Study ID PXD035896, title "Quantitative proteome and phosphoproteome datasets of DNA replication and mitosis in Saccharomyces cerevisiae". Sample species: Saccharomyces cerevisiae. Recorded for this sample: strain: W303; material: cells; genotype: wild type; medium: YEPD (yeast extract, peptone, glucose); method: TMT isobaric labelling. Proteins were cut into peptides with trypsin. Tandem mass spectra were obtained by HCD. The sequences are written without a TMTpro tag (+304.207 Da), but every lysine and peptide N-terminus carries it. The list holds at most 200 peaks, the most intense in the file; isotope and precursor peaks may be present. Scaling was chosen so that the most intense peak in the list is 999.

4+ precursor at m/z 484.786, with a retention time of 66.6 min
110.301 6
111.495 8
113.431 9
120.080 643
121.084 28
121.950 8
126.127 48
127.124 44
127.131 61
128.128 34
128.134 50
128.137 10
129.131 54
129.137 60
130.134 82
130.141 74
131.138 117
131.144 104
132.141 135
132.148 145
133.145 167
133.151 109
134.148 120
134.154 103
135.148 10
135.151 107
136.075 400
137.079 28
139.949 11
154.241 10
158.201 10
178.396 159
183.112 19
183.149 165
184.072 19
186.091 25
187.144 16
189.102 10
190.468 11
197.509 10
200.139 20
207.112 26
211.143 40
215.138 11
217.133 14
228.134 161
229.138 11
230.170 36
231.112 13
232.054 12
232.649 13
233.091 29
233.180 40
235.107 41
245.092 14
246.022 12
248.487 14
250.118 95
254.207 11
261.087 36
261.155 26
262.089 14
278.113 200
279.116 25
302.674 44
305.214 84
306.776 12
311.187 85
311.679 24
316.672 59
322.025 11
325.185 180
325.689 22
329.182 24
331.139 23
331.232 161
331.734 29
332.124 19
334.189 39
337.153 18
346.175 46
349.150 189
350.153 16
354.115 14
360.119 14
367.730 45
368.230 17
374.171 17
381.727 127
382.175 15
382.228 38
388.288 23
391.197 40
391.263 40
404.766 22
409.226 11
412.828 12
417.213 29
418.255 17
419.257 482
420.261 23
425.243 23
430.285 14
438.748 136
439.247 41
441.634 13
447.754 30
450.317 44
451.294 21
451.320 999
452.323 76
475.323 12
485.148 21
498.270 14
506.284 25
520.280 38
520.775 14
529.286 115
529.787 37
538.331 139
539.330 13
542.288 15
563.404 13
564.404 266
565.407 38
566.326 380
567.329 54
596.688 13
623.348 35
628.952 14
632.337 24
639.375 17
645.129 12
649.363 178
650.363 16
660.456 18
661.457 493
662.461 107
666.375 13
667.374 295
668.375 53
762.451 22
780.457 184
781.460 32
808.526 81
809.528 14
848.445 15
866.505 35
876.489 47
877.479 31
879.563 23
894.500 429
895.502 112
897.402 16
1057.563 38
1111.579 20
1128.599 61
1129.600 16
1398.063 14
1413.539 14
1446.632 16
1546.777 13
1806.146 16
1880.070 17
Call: NFTLNYAFPIK
Estimated confidence: 0.99
PTMs: only the fixed ones
Elemental formula: C81[13C]14H144N16[15N]4O22
Calculated mass: 1935.1115 Da
Explained intensity: 79%
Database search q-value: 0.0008
From protein: UBX domain-containing protein 1 (SHP1, P34223)
Protein's organism: Saccharomyces cerevisiae
Observed mass: 1935.115 Da
Residues the ladder does not order: none
Ion assignments: 451.320 [y1], 564.404 [y2], 661.457 [y3], 331.232 [y3++], 808.526 [y4], 404.766 [y4++], 879.563 [y5], 419.257 [b1], 566.326 [b2], 667.374 [b3], 780.457 [b4], 894.500 [b5], 1057.563 [b6], 1128.599 [b7], 649.363 [b3-H2O], 762.451 [b4-H2O], 876.489 [b5-H2O], 877.479 [b5-NH3], 1111.579 [b7-NH3], 391.263 [a1], 538.331 [a2], 639.375 [a3], 866.505 [a5], 183.149 [internal PI-CO], 187.144 [internal TL-CO], 200.139 [internal LN-CO], 207.112 [internal YA-CO], 211.143 [internal PI], 215.138 [internal TL], 228.134 [internal LN], 235.107 [internal YA], 250.118 [internal NY-CO], 278.113 [internal NY], 329.182 [internal TLN], 349.150 [internal NYA], 382.175 [internal YAF], 391.197 [internal LNY], 120.080 [immonium F], 136.075 [immonium Y], 305.214 [intact tag], 126.127 [tag reporter], 127.124 [tag reporter], 127.131 [tag reporter], 128.128 [tag reporter], 128.134 [tag reporter], 128.137 [tag reporter], 129.131 [tag reporter], 129.137 [tag reporter], 130.134 [tag reporter], 130.141 [tag reporter], 131.138 [tag reporter], 131.144 [tag reporter], 132.141 [tag reporter], 132.148 [tag reporter], 133.145 [tag reporter], 133.151 [tag reporter], 134.148 [tag reporter], 134.154 [tag reporter], 135.148 [tag reporter], 135.151 [tag reporter], 121.084 [immonium F iso1], 137.079 [immonium Y iso1], 229.138 [internal LN iso1], 279.116 [internal NY iso1], 331.734 [y3++ iso1], 350.153 [internal NYA iso1], 420.261 [b1 iso1], 452.323 [y1 iso1], 539.330 [a2 iso1], 565.407 [y2 iso1], 567.329 [b2 iso1], 650.363 [b3-H2O iso1], 662.461 [y3 iso1], 668.375 [b3 iso1], 781.460 [b4 iso1], 809.528 [y4 iso1], 895.502 [b5 iso1], 1129.600 [b7 iso1]